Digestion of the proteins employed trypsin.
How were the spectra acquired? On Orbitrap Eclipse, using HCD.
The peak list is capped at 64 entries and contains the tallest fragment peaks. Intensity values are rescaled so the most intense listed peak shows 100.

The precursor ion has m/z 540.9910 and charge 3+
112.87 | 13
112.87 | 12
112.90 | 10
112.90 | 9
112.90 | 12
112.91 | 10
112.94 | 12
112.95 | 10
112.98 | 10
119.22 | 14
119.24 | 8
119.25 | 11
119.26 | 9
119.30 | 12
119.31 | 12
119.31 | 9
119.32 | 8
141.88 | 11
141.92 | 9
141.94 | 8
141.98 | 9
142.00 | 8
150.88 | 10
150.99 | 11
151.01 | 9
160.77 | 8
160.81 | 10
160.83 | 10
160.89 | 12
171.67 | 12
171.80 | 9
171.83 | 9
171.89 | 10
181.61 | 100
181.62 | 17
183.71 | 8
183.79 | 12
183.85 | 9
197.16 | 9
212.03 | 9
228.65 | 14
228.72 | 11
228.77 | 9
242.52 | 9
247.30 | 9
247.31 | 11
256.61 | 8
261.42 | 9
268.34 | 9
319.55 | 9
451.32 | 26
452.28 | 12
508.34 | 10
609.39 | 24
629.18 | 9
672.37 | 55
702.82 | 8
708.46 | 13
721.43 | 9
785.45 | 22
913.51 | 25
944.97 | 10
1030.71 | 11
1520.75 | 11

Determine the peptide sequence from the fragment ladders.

Since the precursor at m/z 540.9910 has charge 3+, its neutral mass is 1619.951 Da.

Start at 19.018 (water plus a proton) and follow the y series from the C-terminus:
y1 451.32: +432.30 = K(+304.21)
y2 508.34: +57.02 = G
y3 609.39: +101.05 = T
y4 708.46: +99.07 = V
From the last y ion to the intact peptide (MH+): 912.50 = a gap, not read here

b series, read from the N-terminus, beginning at a proton (1.007):
b1 452.28: +451.27 = F with the terminal +304.21
b3 672.37: +220.09 = perhaps G + Y (order unknown)
b4 785.45: +113.08 = L/I
b5 913.51: +128.06 = Q

These steps get as far as (tmtpro)-F[gap 220.09]LQVTGK(tmtpro), leaving the gaps open. Each L may be isoleucine.

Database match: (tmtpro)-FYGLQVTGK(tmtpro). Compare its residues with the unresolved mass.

220.09 Da is YG, whose residues add up to 220.085.
The whole peptide comes to 1619.953 Da, against 1619.951 measured.

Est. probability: 99%
Identified fragments:
  451.32 y1
  452.28 b1
  508.34 y2
  609.39 y3
  672.37 b3
  708.46 y4
  785.45 b4
  913.51 b5